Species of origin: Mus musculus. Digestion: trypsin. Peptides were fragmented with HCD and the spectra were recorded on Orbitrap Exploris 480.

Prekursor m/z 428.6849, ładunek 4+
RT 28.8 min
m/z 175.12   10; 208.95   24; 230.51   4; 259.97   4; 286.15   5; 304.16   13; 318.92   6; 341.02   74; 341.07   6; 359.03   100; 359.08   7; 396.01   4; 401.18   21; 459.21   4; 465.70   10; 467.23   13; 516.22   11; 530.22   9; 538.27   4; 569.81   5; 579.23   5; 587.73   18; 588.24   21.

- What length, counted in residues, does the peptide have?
  The peptide has 13 residues.

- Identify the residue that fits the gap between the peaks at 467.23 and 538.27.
  Measured gap 71.04 versus residue mass 71.04: a match to alanine (A).

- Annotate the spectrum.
  175.12 -> y1+; 286.15 -> y2-H2O+; 304.16 -> y2+; 401.18 -> b6++; 465.70 -> b7++; 467.23 -> y3+; 530.22 -> b8++; 538.27 -> y4+; 579.23 -> b9-NH3++; 587.73 -> b9++; 588.24 -> b9++ isotope

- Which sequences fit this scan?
  RDREEDEEDAYER
Posterior probability: 0.99
Competing matches: n/a

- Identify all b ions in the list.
  b6, b7, b8 and b9.

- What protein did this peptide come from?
  RNA-binding protein 25 (Rbm25, B2RY56), residues 426 to 438.

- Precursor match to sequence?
  Error in ppm: +1.4 (calculated m/z 428.6843).

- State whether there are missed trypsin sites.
  2; cleavage was missed after R1 and R3.